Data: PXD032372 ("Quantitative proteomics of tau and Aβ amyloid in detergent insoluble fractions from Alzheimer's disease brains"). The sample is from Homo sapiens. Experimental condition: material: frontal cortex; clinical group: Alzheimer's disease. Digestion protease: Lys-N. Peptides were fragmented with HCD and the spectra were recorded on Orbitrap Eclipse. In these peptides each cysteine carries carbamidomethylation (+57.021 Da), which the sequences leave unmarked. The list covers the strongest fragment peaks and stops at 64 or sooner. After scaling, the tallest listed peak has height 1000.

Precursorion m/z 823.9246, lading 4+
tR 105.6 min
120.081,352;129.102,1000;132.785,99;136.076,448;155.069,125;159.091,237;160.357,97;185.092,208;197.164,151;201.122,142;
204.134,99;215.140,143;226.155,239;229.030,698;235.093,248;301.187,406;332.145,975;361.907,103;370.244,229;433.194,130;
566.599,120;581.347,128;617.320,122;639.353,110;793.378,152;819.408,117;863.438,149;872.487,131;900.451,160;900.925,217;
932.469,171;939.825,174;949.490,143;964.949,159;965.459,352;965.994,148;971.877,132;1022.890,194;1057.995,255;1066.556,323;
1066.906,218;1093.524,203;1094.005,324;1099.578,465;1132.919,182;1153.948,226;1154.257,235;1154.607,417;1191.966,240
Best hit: KQLPNKAVEVAWETLQEEFSRFMTEPKG (prob. 0.90)
Modified residues: none
Theoretical neutral mass: 3291.6598 Da
Intensity explained: 24%
Cleavages seen: 9 of 27
Protein match: Dynamin-like GTPase OPA1, mitochondrial (OPA1, O60313)
Residues: 663-690
Protein's organism: Homo sapiens
Precursor neutral mass: 3291.669 Da
Stretches of unproven order: K1-L3, P4-N5, K6-V10, T14-L15, Q16-E25, K27-G28
Peaks accounted for:
- 204.134: y2
- 301.187: y3
- 793.378: y13 2+
- 900.451: y15 2+
- 964.949: y16 2+
- 1057.995: y17 2+
- 1093.524: y18 2+
- 370.244: b3
- 581.347: b5
- 120.081: b2-H2O 2+
- 819.408: precursor-H2O 4+
- 159.091: imm W
- 965.459: y16 2+ M+1